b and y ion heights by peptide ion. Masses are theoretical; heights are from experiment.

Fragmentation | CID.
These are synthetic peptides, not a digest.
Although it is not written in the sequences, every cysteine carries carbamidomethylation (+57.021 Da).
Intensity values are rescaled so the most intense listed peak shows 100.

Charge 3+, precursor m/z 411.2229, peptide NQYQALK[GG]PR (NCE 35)
136.59	7	y2^2+
175.12	6	y1
243.11	27	b2
257.66	24	y3^2+
272.17	100	y2
314.20	24	y4^2+
349.72	28	y5^2+
406.17	3	b3
480.75	10	b7^2+
495.28	55	y7^2+
514.31	42	y3
529.27	2	b8^2+
534.23	12	b4
559.31	24	y8^2+
605.27	21	b5
627.39	9	y4
698.43	9	y5
718.35	12	b6

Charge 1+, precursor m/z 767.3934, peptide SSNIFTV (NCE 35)
289.11	7	b3
366.20	5	y3
402.20	38	b4
479.29	3	y4
549.27	100	b5
593.33	5	y5
650.31	82	b6
680.36	1	y6

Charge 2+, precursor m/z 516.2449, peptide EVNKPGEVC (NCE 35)
179.05	19	y1
229.12	5	b2
278.12	39	y2
343.16	4	b3
402.19	9	y7^2+
407.16	1	y3
451.72	2	y8^2+
464.18	9	y4
471.26	8	b4
561.23	100	y5
625.33	2	b6
689.33	14	y6
754.37	6	b7
803.37	15	y7
853.44	8	b8

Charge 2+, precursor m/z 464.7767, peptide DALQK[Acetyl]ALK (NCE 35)
147.11	20	y1
187.07	23	b2
260.20	19	y2
299.66	2	b5^2+
300.16	35	b3
315.20	2	y5^2+
331.23	17	y3
371.74	100	y6^2+
407.26	8	y7^2+
428.21	11	b4
501.34	46	y4
598.32	11	b5
629.40	92	y5
669.36	21	b6
742.48	46	y6
782.44	74	b7

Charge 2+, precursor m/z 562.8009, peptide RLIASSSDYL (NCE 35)
270.19	1	b2
295.17	14	y2
383.28	15	b3
410.19	2	y3
415.72	13	b8^2+
454.31	15	b4
497.22	100	y4
541.35	13	b5
584.26	6	y5
628.38	9	b6
671.29	8	y6
715.41	7	b7
742.33	9	y7
830.44	74	b8
855.41	1	y8
993.50	46	b9

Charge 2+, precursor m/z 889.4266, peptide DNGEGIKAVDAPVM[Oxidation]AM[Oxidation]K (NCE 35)
294.15	2	y2
365.19	6	y3
473.16	1	b5
500.24	1	b10^2+
512.22	13	y4
584.29	1	b12^2+
611.29	2	y5
633.82	2	b13^2+
681.86	2	y13^2+
707.34	10	b14^2+
708.34	92	y6
714.34	46	b7
742.86	3	b15^2+
774.89	2	y15^2+
779.38	100	y7
785.38	32	b8
816.37	5	b16^2+
831.91	35	y16^2+
894.41	12	y8
993.47	53	y9
999.47	65	b10
1064.51	84	y10
1070.51	54	b11
1167.56	1	b12
1266.63	11	b13
1413.67	8	b14
1484.70	4	b15
1631.74	3	b16

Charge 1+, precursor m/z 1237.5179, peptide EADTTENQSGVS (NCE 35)
477.23	1	y5
518.21	1	b5
591.27	5	y6
720.32	3	y7
761.29	4	b7
821.36	3	y8
889.35	11	b8
922.41	4	y9
976.39	12	b9
1033.41	9	b10
1037.44	2	y10
1108.48	1	y11
1132.48	100	b11